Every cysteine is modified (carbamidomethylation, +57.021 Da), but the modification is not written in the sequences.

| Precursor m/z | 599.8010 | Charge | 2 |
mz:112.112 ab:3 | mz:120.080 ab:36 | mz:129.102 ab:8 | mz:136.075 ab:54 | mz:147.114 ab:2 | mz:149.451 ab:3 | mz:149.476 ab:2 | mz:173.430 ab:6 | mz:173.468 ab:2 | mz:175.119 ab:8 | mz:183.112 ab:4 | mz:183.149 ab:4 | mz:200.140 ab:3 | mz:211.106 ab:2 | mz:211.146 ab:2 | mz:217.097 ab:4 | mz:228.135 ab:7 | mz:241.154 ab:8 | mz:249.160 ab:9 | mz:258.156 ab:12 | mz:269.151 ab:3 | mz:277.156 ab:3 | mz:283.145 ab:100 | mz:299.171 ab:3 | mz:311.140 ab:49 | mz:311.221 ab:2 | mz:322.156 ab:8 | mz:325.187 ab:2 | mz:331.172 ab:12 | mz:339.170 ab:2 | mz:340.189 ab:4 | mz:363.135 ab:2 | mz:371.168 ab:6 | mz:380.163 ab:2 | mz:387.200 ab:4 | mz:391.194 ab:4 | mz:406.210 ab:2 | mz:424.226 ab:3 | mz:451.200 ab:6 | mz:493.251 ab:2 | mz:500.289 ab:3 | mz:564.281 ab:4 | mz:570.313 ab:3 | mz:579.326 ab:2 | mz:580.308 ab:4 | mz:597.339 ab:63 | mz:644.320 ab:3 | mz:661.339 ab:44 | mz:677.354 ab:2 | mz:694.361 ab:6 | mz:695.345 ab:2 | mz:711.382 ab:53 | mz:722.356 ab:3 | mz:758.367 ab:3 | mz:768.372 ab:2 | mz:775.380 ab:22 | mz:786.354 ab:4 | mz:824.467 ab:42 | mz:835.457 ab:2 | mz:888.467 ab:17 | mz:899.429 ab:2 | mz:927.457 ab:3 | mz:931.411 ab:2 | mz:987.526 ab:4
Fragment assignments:
- 283.145: a2
- 597.339: y5-CH4SO
- 136.075: Y immonium
- 711.382: y6-CH4SO
- 311.140: b2
- 661.339: y5
- 824.467: y7-CH4SO
- 120.080: F immonium
- 775.380: y6
- 888.467: y7
- 331.172: y5++
- 258.156: y2-CH4SO
- 249.160: internal YI-CO
- 322.156: y2
- 175.119: y1
- 228.135: internal IN
- 451.200: y3
- 387.200: y3-CH4SO
- 987.526: y8-CH4SO
- 564.281: y4
- 183.149: internal PI-CO
- 340.189: internal PIE
- 424.226: b3
- 277.156: internal YI
- 299.171: y5-CH4SO++
- 200.140: internal IN-CO
- 211.146: internal PI
- 325.187: internal INP
- 406.210: b3-H2O
Best match: FYINPIEM(ox)R (high, 99%)
PTMs: oxidation on M8
Calculated monoisotopic mass: 1197.5852 Da
Error: +1.8 ppm
Backbone bonds with an ion: 7 of 8
Source protein: Phosphoribosylformylglycinamidine synthase (purL, D5RA32)
Protein positions: 141-149
Taxon: Fusobacterium nucleatum
Order not shown by the fragments: F1-Y2

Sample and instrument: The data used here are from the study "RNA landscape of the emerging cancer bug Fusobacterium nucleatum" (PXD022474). The analysed material came from Fusobacterium nucleatum subsp. nucleatum ATCC 23726. Sample details: strain: ATCC 23726. Proteins were proteolysed with trypsin. Fragment spectra were generated by HCD and measured on Orbitrap Fusion.